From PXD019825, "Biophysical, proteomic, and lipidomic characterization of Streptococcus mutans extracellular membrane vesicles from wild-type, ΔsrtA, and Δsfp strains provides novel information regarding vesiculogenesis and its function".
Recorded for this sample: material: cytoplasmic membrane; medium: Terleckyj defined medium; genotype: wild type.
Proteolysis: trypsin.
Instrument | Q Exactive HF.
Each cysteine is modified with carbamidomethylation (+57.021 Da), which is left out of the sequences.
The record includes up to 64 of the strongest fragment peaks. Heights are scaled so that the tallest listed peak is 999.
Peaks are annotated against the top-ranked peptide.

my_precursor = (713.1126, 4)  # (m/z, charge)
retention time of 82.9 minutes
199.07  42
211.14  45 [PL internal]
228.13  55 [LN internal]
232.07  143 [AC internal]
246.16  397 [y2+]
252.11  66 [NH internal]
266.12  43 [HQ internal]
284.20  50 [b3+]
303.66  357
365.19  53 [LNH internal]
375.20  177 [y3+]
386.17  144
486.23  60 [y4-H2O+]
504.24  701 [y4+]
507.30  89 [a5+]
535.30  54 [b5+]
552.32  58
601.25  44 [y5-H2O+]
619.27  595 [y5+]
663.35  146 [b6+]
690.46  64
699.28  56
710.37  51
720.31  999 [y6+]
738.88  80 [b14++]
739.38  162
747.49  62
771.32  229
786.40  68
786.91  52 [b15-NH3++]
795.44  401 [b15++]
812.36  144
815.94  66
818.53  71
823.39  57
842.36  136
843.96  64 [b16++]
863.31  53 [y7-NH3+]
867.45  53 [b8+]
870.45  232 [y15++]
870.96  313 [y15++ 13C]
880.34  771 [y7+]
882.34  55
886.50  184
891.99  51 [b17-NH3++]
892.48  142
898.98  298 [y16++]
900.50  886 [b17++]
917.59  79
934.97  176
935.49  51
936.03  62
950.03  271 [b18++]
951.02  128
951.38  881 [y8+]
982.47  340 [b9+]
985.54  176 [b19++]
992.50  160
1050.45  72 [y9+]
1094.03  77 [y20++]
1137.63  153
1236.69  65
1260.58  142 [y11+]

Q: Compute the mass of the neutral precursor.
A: 2848.421 Da, obtained as 4 × (m/z − 1.00728).

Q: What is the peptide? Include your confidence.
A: AVLNHQGFDAGPLRLPLVACTDEEAR
Estimated confidence: 99%

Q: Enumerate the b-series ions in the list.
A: b3, b5, b6, b8, b9, b14, b15, b16, b17, b18 and b19.

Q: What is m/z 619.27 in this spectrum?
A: Ion: y5+. m/z: 619.27. Corresponds to the last 5 residues (DEEAR), charge 1+.

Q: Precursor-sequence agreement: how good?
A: The theoretical value, m/z 713.1145, yields a relative error of -2.7 ppm.